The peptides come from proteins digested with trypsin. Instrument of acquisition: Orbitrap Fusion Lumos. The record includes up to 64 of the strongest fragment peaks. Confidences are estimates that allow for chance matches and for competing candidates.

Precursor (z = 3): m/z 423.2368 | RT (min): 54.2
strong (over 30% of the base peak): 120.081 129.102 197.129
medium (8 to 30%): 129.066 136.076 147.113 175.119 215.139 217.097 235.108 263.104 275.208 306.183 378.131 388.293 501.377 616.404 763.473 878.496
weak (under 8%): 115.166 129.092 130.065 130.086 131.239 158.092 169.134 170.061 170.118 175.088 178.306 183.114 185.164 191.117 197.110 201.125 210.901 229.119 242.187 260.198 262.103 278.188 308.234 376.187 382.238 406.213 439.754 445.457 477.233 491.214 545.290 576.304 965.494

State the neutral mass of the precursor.
1266.689 Da, calculated as (m/z − 1.00728) × 3.

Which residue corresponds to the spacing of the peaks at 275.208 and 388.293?
Observed 113.085, residue mass 113.084, matched to leucine or isoleucine (L/I).

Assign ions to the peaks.
147.113 y1 +K; 275.208 y2 +K; 388.293 y3 +L; 501.377 y4 +L; 616.404 y5 +D; 763.473 y6 +F; 382.238 y6^2+; 878.496 y7 +D; 439.754 y7^2+; 129.102 y1-H2O; 130.086 y1-NH3; 215.139 a2; 201.125 internal-DL-CO; 229.119 internal-DL; 235.108 internal-FD-CO; 242.187 internal-LK; 263.104 internal-FD; 376.187 internal-IFD; 378.131 internal-DFD; 491.214 internal-DFDL; 120.081 imm(F)

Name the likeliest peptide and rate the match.
EIFDFDLLKK - very high

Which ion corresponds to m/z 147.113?
m/z 147.113 is identified as y1, representing the last residue (K), charge 1+.